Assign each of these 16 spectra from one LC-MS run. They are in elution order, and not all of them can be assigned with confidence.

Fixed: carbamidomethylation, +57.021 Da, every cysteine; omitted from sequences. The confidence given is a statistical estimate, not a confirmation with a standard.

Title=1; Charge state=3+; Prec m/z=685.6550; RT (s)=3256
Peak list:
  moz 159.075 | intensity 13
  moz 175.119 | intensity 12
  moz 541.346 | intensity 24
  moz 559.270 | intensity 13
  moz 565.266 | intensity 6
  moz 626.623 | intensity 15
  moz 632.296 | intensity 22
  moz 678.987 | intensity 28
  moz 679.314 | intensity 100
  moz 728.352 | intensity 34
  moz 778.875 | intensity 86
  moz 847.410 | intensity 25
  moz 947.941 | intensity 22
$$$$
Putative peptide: SASNHTYSTQRGENMTLR picked at isotope +2
Estimated confidence: fairly high, 90%
Calculated mass: 2051.9443 Da
Bond coverage: 5 of 17
Organism: Pseudomonas putida
Measured neutral mass: 2053.943 Da (M+2 peak)
Identified fragments: 159.075: b_2 | 175.119: y_1 | 632.296: y_16^3+ | 678.987: precursor-18^3+ | 679.314: precursor-17^3+ | 728.352: y_12^2+ | 778.875: y_13^2+ | 847.410: y_14^2+ | 947.941: y_16^2+

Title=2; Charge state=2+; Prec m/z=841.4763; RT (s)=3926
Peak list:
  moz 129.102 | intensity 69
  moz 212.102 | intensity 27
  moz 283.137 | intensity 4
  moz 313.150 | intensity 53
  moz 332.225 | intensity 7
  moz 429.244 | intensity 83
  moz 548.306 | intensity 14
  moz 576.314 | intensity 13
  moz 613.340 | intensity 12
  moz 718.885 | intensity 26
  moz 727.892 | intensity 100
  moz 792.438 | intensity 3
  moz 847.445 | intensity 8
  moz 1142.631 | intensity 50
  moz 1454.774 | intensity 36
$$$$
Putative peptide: VKPNTPVVAIDTDGKK
Estimated confidence: fairly high, 85%
Calculated mass: 1680.9410 Da
Bond coverage: 5 of 15
Measured neutral mass: 1680.938 Da
Identified fragments: 129.102: y_1-18 | 212.102: PN internal | 313.150: PNT internal | 332.225: y_3 | 429.244: y_4-18 | 548.306: y_5 | 613.340: y_12-18^2+ | 718.885: y_14-18^2+ | 727.892: y_14^2+ | 847.445: y_8 | 1142.631: y_11 | 1454.774: y_14

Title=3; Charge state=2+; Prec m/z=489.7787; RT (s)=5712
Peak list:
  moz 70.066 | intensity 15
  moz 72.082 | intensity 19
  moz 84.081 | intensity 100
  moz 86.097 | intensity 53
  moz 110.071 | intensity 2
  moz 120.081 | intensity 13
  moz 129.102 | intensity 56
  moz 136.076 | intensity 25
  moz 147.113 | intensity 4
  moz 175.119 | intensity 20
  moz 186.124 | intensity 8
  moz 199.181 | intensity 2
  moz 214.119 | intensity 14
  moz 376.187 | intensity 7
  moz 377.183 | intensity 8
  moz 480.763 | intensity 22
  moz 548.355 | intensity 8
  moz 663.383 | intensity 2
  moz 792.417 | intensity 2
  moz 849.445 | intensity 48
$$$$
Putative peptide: KGEDLFLR picked at isotope +1
Estimated confidence: fairly high, 90%
Calculated mass: 976.5342 Da
Bond coverage: 5 of 7
Organism: Pseudomonas putida
Measured neutral mass: 977.543 Da (M+1 peak)
Identified fragments: 84.081: imm(K-17) | 86.097: imm(L/I) | 120.081: imm(F) | 175.119: y_1 | 186.124: b_2 | 376.187: DLF internal | 480.763: precursor-17^2+ | 548.355: y_4 | 663.383: y_5 | 792.417: y_6 | 849.445: y_7

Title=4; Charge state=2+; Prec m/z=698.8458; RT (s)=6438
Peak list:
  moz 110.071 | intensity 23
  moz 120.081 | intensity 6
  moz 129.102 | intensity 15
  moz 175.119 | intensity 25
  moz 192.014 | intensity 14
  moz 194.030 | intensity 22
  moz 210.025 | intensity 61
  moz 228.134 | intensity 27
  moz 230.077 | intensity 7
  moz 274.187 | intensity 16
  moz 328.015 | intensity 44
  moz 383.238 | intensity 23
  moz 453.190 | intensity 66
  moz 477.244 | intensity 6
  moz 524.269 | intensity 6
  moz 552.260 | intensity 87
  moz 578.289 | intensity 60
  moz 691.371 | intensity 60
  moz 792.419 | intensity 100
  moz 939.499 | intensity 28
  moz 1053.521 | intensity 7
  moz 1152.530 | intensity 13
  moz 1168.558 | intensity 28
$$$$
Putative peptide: INDNFTLTNTSR picked at isotope +1
Estimated confidence: high, 99%
Calculated mass: 1394.6790 Da
Bond coverage: 7 of 11
Organism: Pseudomonas putida
Measured neutral mass: 1395.677 Da (M+1 peak)
Identified fragments: 120.081: imm(F) | 175.119: y_1 | 228.134: b_2 | 230.077: ND internal | 477.244: y_4 | 578.289: y_5 | 691.371: y_6 | 792.419: y_7 | 1053.521: y_9 | 1168.558: y_10

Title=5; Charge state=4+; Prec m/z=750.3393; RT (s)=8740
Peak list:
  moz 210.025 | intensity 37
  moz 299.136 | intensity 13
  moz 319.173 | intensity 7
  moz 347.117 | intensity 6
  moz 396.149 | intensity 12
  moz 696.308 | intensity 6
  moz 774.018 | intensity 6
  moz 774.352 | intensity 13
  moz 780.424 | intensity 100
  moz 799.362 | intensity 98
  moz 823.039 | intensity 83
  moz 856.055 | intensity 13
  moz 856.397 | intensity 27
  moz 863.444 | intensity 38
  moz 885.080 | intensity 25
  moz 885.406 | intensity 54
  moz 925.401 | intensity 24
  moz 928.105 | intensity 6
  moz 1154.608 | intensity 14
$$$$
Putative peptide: ESGASVFAYHVHDPERYGVAEFDDSGR picked at isotope +1
Estimated confidence: fairly high, 90%
Calculated mass: 2996.3325 Da
Bond coverage: 8 of 26
Organism: Pseudomonas putida
Measured neutral mass: 2997.328 Da (M+1 peak)
Identified fragments: 319.173: y_3 | 696.308: y_6 | 774.018: y_20^3+ | 774.352: y_20^3+ isotope | 799.362: y_14^2+ | 823.039: y_21^3+ | 856.055: y_22^3+ | 856.397: y_22^3+ isotope | 885.080: y_23^3+ | 925.401: y_16^2+

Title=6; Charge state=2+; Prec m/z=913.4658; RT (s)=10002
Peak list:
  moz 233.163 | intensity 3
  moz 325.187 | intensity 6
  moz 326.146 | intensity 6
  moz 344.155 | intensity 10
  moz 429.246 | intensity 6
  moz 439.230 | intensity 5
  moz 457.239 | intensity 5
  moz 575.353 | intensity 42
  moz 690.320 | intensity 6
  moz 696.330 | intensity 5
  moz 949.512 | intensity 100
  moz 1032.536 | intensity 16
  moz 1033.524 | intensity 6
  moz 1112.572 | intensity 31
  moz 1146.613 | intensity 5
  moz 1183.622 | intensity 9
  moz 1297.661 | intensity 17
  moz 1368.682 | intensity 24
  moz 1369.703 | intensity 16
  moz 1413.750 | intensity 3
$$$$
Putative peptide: AANSLANAYPGGYPAFIK picked at isotope +1
Estimated confidence: fairly high, 90%
Calculated mass: 1823.9206 Da
Bond coverage: 7 of 17
Organism: Pseudomonas putida
Measured neutral mass: 1824.917 Da (M+1 peak)
Identified fragments: 326.146: b_4-18 | 344.155: b_4 | 429.246: a_5 | 439.230: b_5-18 | 457.239: b_5 | 575.353: y_5 | 696.330: b_8-17 | 949.512: y_9 | 1112.572: y_10 | 1183.622: y_11 | 1297.661: y_12 | 1368.682: y_13

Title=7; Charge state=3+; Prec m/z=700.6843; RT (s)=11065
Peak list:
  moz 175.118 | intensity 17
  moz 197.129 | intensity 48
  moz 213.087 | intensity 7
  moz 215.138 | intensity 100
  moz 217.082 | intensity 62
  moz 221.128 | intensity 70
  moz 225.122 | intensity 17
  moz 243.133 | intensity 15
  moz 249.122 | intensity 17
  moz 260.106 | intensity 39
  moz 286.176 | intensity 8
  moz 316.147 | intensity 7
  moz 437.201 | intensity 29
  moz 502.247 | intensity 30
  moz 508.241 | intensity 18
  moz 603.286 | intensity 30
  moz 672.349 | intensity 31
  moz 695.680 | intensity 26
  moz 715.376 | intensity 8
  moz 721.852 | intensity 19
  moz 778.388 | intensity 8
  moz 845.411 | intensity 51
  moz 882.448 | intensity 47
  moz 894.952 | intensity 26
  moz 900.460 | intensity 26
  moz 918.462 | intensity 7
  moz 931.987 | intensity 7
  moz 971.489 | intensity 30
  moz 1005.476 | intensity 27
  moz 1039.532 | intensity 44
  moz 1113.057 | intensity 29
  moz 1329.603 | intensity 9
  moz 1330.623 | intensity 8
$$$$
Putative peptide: ELETALLDNEADIAVHSMK picked at isotope +1
Estimated confidence: fairly high, 90%
Calculated mass: 2098.0252 Da
Bond coverage: 8 of 18
Organism: Pseudomonas putida
Measured neutral mass: 2099.031 Da (M+1 peak)
Identified fragments: 215.138: a_2 | 225.122: b_2-18 | 243.133: b_2 | 286.176: TAL internal | 502.247: y_4 | 672.349: y_6 | 721.852: y_13^2+ | 778.388: y_14^2+ | 882.448: y_8-18 | 900.460: y_8 | 971.489: y_9 | 1329.603: y_12

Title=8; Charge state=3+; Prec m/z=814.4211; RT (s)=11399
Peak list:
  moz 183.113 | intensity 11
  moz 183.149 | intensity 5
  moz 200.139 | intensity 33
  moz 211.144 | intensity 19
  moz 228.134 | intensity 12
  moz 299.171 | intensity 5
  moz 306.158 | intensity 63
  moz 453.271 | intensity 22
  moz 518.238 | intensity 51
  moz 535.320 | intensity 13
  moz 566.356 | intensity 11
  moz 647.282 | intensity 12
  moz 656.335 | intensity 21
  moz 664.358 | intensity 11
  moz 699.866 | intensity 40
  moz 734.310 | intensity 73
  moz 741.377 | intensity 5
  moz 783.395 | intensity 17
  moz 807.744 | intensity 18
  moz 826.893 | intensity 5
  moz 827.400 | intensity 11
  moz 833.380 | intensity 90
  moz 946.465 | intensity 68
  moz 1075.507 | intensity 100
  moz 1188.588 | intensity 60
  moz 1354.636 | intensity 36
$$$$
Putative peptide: QVAFNLLAQVGAADEQGHTALER picked at isotope +3
Estimated confidence: low, 60%
Measured neutral mass: 2440.241 Da (M+3 peak)
Identified fragments: 200.139: a_2 | 228.134: b_2 | 299.171: b_3 | 656.335: b_6-17 | 807.744: precursor-17^3+ | 826.893: y_16^2+ | 827.400: y_16^2+ isotope | 1354.636: y_13

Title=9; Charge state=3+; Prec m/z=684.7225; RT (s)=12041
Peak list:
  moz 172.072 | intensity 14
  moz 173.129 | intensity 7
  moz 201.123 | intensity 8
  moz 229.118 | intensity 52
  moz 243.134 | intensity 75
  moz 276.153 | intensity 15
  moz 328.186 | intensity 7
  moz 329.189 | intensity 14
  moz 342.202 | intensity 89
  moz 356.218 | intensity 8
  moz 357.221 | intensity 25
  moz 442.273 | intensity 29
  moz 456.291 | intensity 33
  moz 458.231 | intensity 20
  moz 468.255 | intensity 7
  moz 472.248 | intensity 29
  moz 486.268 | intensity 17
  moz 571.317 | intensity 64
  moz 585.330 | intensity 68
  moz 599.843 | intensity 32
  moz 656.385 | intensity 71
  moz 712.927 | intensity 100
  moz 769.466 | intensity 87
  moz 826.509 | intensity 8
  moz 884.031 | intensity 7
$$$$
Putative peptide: GNNDLLLLSRPDVIAAIEK picked at isotope +1
Estimated confidence: fairly high, 90%
Calculated mass: 2050.1423 Da
Bond coverage: 6 of 18
Measured neutral mass: 2051.146 Da (M+1 peak)
Identified fragments: 172.072: b_2 | 276.153: y_2 | 328.186: DVI internal | 342.202: DLL internal | 357.221: LSR internal | 468.255: RPDV internal | 599.843: y_11^2+ | 656.385: y_12^2+ | 712.927: y_13^2+ | 769.466: y_14^2+

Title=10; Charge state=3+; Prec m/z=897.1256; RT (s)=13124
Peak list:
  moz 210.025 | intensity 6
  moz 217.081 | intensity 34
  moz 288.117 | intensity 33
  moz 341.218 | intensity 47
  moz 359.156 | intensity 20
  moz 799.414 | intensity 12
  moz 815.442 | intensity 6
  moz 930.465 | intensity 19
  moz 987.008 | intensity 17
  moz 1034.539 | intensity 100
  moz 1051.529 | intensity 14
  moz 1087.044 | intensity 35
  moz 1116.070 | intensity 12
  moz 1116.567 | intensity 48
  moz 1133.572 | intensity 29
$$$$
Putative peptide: TDAAVYPPQEVLDKMFVNSELPPK picked at isotope +1
Estimated confidence: medium, 80%
Not ruled out: TDAAVYPPQEVLDKM[Oxidation]FVNAELPPK picked at isotope +1, very low, 10%
More than one sequence is compatible with the scan.
Measured neutral mass: 2688.355 Da (M+1 peak)
Identified fragments under the best match: 217.081: b_2 | 288.117: b_3 | 341.218: y_3 | 359.156: b_4 | 1034.539: y_18^2+ | 1116.070: y_19^2+ | 1116.567: y_19^2+ isotope

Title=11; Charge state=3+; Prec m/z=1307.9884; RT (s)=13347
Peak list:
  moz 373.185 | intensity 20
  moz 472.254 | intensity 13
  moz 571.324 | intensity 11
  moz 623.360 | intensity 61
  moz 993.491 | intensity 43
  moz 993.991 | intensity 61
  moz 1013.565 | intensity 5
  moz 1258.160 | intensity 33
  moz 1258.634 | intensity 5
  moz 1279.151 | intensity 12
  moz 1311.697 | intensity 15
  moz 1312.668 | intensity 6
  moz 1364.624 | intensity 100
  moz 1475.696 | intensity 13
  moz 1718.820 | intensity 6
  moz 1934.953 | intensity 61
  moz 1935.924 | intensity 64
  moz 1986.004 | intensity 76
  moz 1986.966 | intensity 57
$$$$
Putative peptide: GGEEIEELAEHGIPFQVVPGITAASGCSAYGGIPLTHR picked at isotope +2
Estimated confidence: low, 45%
Not ruled out: GGEEIEELAEHGIPFQ[Deamidated]VVPGITAASGCSAYGGIPLTHR picked at isotope +1, very low, 10%
A deamidated peptide is hard to tell from a heavier isotope of the unmodified one.
Measured neutral mass: 3920.943 Da (M+2 peak)
Identified fragments under the best match: 373.185: PFQ internal | 472.254: PFQV internal | 571.324: PFQVV internal | 623.360: y_5 | 993.491: y_20^2+ | 993.991: y_20^2+ isotope | 1364.624: b_13 | 1475.696: y_14 | 1718.820: y_17 | 1934.953: b_18 | 1986.004: y_20

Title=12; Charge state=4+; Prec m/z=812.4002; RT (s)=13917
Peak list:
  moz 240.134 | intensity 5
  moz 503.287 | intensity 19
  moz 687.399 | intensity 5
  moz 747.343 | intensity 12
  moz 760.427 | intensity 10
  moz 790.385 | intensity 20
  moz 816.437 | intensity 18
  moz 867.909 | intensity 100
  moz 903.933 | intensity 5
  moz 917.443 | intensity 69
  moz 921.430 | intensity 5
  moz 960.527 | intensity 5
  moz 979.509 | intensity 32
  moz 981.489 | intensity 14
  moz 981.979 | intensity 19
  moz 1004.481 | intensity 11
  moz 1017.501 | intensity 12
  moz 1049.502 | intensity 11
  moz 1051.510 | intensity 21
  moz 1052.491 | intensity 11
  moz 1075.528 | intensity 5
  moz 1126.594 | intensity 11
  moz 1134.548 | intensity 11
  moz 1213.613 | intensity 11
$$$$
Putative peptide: QRFEADARQEAFGDLVQASFYEAIVEQK picked at isotope +1
Estimated confidence: medium, 75%
Not ruled out: QRFEADARQEAFGDLVQ[Deamidated]ASFYEAIVEQK, very low, 15%
A deamidated peptide is hard to tell from a heavier isotope of the unmodified one.
Organism: Pseudomonas putida
Measured neutral mass: 3245.572 Da (M+1 peak)
Identified fragments under the best match: 503.287: y_4 | 687.399: y_6 | 747.343: b_6 | 816.437: y_7 | 867.909: b_15^2+ | 917.443: b_16^2+ | 979.509: y_8 | 981.489: b_17^2+ | 1051.510: b_19-18^2+ | 1126.594: y_9 | 1213.613: y_10

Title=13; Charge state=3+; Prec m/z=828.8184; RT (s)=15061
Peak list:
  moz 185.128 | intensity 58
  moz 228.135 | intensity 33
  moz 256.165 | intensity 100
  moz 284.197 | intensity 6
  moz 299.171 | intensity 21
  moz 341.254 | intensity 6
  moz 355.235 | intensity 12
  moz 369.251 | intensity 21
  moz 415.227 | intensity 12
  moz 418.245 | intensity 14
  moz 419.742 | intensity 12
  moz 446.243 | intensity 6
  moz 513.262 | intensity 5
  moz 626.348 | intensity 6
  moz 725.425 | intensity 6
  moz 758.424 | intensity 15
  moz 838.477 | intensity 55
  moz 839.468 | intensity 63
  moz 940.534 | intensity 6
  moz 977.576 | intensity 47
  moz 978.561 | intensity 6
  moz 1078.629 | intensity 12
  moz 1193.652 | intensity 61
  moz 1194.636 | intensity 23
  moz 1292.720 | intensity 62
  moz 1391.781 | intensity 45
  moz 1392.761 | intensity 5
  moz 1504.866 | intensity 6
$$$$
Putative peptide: LAALVGVENLLVVDTPDALLIAHK
Estimated confidence: medium, 75%
Not ruled out: LAALVGVQDLLVVDTPDALLIAHK, very low, 10%
More than one sequence is compatible with the scan.
Measured neutral mass: 2483.433 Da
Identified fragments under the best match: 185.128: b_2 | 228.135: NL internal | 256.165: b_3 | 284.197: ALV internal | 341.254: a_4 | 355.235: AALV internal | 369.251: b_4 | 977.576: y_9 | 1078.629: y_10 | 1193.652: y_11 | 1292.720: y_12 | 1391.781: y_13 | 1504.866: y_14

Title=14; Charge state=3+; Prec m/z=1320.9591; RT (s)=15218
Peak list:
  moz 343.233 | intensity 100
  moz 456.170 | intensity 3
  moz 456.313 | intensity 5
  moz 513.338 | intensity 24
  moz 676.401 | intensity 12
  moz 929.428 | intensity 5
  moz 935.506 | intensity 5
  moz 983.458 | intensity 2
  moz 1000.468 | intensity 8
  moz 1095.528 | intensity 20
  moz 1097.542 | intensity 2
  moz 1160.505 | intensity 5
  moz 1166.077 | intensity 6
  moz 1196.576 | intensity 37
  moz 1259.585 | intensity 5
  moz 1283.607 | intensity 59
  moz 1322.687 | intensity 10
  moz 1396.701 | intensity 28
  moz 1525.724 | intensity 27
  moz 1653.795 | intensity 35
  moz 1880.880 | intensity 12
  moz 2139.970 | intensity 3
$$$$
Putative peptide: LNFPDQDVACVTGEGSIQM[Oxidation]NIQELSTCMQYGLPVK picked at isotope +2
Estimated confidence: fairly high, 85%
Calculated mass: 3957.8257 Da
Bond coverage: 14 of 34
Organism: Pseudomonas putida
Measured neutral mass: 3959.855 Da (M+2 peak)
Identified fragments: 343.233: y_3 | 456.170: PDQD internal | 456.313: y_4 | 513.338: y_5 | 676.401: y_6 | 929.428: b_8 | 935.506: y_8 | 1000.468: b_9 | 1095.528: y_9 | 1160.505: b_10 | 1196.576: y_10 | 1283.607: y_11 | 1396.701: y_12 | 1525.724: y_13 | 1653.795: y_14

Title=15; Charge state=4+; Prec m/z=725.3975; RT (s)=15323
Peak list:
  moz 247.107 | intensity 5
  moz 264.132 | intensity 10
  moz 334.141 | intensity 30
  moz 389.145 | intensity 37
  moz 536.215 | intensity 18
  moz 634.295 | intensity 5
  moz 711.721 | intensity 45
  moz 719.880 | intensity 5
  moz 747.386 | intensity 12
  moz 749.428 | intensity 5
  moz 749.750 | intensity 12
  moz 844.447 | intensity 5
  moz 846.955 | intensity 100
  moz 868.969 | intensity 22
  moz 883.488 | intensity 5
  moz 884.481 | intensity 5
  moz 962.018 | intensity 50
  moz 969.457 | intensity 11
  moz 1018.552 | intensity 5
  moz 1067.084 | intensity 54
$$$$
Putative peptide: QYNFVLPLSVNALLDKLAEEHQLSR picked at isotope +1
Estimated confidence: fairly high, 90%
Calculated mass: 2896.5447 Da
Bond coverage: 7 of 24
Organism: Pseudomonas putida
Measured neutral mass: 2897.561 Da (M+1 peak)
Identified fragments: 264.132: a_2 | 389.145: b_3-17 | 536.215: b_4-17 | 634.295: b_5-18 | 711.721: y_19^3+ | 719.880: y_12^2+ | 747.386: b_6-18 | 749.428: y_20^3+ | 844.447: b_7-18 | 868.969: y_15^2+ | 962.018: y_17^2+ | 969.457: y_8 | 1018.552: y_18^2+ | 1067.084: y_19^2+

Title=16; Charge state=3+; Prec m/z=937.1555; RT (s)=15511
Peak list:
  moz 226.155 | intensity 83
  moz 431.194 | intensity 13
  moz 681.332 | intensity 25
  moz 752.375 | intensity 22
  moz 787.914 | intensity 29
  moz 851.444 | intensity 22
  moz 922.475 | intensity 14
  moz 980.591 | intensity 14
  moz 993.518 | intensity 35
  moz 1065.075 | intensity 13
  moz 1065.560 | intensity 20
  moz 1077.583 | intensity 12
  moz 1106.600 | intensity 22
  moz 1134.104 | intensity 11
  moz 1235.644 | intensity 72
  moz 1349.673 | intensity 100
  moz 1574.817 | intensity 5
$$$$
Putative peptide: LN[Ammonia-loss]GYLHAVAALEPKPDSDWLQLTFK
Estimated confidence: very low, 35%
Measured neutral mass: 2808.445 Da
Identified fragments: 226.155: PK internal | 431.194: b_4 | 681.332: b_6 | 752.375: b_7 | 787.914: y_13^2+ | 851.444: b_8 | 922.475: b_9 | 993.518: b_10 | 1065.075: y_19^2+ | 1106.600: b_11 | 1235.644: b_12 | 1349.673: y_11 | 1574.817: y_13

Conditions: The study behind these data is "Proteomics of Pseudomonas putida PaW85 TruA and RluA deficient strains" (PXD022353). Sampled organism(s): Pseudomonas putida KT2440. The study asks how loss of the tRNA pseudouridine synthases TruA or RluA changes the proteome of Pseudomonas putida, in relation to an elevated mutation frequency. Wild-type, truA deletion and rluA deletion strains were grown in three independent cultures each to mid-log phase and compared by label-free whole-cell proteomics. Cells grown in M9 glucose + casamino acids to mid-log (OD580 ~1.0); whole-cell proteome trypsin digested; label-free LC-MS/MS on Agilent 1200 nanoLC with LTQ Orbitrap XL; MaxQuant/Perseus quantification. Conditions of this sample: strain: PaW85 (KT2440 isogenic); material: whole cells; genotype: truA deletion; medium: M9 glucose + casamino acids; time: mid-log phase. Enzyme used for proteolysis: trypsin. Recorded on LTQ Orbitrap XL.